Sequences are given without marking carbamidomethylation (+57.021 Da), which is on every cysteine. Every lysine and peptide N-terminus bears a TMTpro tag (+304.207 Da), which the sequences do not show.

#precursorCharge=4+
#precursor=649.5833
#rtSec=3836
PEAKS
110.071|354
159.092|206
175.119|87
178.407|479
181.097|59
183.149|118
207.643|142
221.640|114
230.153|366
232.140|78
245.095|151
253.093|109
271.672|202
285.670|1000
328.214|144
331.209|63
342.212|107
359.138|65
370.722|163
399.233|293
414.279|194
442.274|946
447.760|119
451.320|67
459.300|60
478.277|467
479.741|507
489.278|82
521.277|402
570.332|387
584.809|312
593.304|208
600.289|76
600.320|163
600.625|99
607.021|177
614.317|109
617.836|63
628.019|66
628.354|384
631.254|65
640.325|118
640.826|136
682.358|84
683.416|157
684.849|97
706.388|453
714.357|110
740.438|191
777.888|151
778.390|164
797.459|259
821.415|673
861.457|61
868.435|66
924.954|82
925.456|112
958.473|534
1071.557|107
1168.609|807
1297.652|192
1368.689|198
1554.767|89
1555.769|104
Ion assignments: 110.07 [immonium H] | 159.09 [immonium W] | 175.12 [y1] | 221.64 [b1 2+] | 232.14 [y2] | 245.10 [int(PM[Oxidation])] | 253.09 [int(HD)] | 285.67 [b2 2+] | 331.21 [y3] | 342.21 [b3 2+] | 359.14 [int(GGPM[Oxidation])] | 370.72 [b4 2+] | 399.23 [b5 2+] | 414.28 [a1] | 442.27 [b1] | 447.76 [b6 2+] | 478.28 [y4] | 479.74 [y8 2+] | 521.28 [b7 2+] | 570.33 [b2] | 584.81 [y10 2+] | 593.30 [y5] | 600.29 [y15 3+] | 600.63 [y15 3+ M+1] | 614.32 [b8 2+] | 631.25 [int(PM[Oxidation]WAE)] | 640.33 [y11-H2O 2+] | 640.83 [b9-H2O 2+] | 683.42 [b3] | 684.85 [y12 2+] | 706.39 [y6] | 714.36 [b10 2+] | 740.44 [b4] | 777.89 [y13 2+] | 778.39 [y13 2+ M+1] | 797.46 [b5] | 821.42 [y7] | 958.47 [y8] | 1071.56 [y9] | 1168.61 [y10] | 1297.65 [y11] | 1368.69 [y12] | 1554.77 [y13] | 1555.77 [y13 M+1]
Proposed peptide: HQLGGPM[Oxidation]WAEPIHDLDFVGR, probability 0.99
Mods: oxidation on M7
Calculated monoisotopic mass: 2594.3025 Da
Mass error: +0.6 ppm
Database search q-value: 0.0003
Protein: tRNA (guanine(26)-N(2))-dimethyltransferase (TRMT1, Q9NXH9)
Observed mass: 2594.304 Da

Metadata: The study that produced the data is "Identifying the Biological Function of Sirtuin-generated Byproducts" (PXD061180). The origin of the sample is Homo sapiens. Experimental condition: strain: HCT116; material: cell lysate; extract: soluble fraction after 48-58 °C heat gradient; multiplexed treatments: water control, O-acetyl-ADP-ribose, ADP-ribose, nicotinamide, NAD, AMP (1 mM each). Proteins were proteolysed with trypsin. Spectra were recorded on Orbitrap Fusion Lumos using HCD fragmentation.